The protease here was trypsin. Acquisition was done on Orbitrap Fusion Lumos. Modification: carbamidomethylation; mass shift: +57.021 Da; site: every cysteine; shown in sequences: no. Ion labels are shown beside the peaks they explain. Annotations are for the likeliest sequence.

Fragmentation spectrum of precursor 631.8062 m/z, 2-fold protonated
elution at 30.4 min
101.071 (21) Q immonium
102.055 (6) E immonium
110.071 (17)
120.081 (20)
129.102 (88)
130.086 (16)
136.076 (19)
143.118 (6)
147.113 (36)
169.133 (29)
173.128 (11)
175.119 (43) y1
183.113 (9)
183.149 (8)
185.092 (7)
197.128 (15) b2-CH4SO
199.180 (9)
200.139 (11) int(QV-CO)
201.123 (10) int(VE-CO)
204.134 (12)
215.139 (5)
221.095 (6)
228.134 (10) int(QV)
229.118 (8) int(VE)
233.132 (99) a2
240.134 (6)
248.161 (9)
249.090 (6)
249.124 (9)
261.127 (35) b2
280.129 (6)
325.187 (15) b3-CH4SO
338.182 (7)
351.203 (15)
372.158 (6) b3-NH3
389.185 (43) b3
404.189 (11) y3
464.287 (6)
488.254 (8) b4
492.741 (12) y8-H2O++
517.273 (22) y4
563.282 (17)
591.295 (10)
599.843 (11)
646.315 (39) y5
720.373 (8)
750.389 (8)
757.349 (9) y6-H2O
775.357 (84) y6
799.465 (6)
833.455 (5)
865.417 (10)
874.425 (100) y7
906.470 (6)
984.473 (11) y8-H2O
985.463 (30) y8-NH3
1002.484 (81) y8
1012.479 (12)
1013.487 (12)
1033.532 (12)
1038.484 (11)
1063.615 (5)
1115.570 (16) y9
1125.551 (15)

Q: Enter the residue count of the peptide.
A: The peptide has 10 residues.

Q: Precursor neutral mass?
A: Result 1261.598 Da; calc: (m/z − 1.00728) × 2.

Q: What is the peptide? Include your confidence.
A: M[Oxidation]LQVEELNDR (confidence 99%)

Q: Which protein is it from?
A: Probable nicotinate-nucleotide pyrophosphorylase [carboxylating] (nadC, A0A2G8IBP2), residues 1 to 10 (not unique: other genes encoding it, 2).